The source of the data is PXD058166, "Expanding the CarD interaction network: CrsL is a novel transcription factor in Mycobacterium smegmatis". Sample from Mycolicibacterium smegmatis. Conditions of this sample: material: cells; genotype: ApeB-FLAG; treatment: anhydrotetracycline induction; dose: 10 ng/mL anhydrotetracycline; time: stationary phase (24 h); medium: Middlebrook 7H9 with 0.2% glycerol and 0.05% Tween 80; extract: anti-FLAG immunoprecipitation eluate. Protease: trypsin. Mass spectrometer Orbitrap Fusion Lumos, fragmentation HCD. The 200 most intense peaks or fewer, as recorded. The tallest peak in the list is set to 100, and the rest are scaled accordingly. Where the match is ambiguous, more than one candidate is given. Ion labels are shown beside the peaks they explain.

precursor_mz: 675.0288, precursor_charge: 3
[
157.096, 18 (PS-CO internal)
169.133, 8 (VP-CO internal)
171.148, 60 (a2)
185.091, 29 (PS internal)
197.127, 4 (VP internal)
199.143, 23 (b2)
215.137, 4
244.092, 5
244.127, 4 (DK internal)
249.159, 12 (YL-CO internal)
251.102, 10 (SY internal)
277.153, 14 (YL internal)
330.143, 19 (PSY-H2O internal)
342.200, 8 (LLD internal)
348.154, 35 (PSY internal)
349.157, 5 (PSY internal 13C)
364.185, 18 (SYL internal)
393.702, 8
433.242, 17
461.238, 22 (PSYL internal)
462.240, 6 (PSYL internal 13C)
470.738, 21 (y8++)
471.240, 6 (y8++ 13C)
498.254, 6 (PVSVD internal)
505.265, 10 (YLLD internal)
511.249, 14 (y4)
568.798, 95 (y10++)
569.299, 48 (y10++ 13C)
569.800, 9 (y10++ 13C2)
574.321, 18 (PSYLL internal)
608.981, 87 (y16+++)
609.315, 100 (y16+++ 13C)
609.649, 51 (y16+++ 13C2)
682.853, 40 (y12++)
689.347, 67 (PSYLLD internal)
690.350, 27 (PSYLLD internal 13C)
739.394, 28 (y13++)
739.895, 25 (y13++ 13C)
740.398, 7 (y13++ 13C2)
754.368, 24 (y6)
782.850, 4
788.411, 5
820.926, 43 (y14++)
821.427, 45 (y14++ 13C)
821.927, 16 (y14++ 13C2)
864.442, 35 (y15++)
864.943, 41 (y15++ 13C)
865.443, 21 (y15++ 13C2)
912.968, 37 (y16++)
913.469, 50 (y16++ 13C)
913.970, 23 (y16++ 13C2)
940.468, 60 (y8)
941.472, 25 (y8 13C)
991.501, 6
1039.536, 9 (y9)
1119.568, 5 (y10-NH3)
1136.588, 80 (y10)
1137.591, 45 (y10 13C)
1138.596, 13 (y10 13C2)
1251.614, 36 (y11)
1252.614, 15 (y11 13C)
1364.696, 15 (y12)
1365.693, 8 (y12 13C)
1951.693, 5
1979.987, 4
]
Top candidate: VVPSYLLDPVSVDKSNYK - firm, 99%
Modified residues: none | Molecular formula: C93H147N21O29 | Precursor mass error: -1.4 ppm | Explained intensity: 96% | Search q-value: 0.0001 | Organism: Mycolicibacterium smegmatis | Measured neutral mass: 2022.065 Da | Residues the ladder does not order: S11-V12, D13-K14, S15-K18